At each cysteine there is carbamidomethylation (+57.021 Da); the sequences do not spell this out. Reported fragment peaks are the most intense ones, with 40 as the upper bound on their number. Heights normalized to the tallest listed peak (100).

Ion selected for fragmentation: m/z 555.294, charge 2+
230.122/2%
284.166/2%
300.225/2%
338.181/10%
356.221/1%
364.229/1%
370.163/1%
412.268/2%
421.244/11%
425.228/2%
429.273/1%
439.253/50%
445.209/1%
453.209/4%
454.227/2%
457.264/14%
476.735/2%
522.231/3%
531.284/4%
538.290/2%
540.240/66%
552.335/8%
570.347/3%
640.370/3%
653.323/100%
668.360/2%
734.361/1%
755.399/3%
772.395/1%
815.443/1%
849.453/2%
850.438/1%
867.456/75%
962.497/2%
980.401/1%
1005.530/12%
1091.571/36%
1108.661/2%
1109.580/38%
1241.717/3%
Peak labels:
m/z 338.181: y2
m/z 453.209: y3
m/z 540.240: y4
m/z 653.323: y5
m/z 867.456: y6
m/z 457.264: b3
m/z 570.347: b4
m/z 522.231: y4-H2O
m/z 849.453: y6-H2O
m/z 425.228: y6-H2O(2+)
m/z 439.253: b3-H2O
m/z 552.335: b4-H2O
m/z 429.273: a3
m/z 1109.580: precursor
Candidates:
1) EIK(+86.04)LSDYR (prob. 90%)
Share of listed intensity explained: 79%
Bond coverage: 5 of 7
Taxon: Mus musculus

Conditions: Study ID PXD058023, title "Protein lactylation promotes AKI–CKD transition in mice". Taxon: Mus musculus. Experimental condition: material: kidney. The peptides result from digestion with trypsin. Mass spectrometer used: timsTOF Pro. Where isotope peaks gave a fragment's charge, it was converted to its singly charged m/z.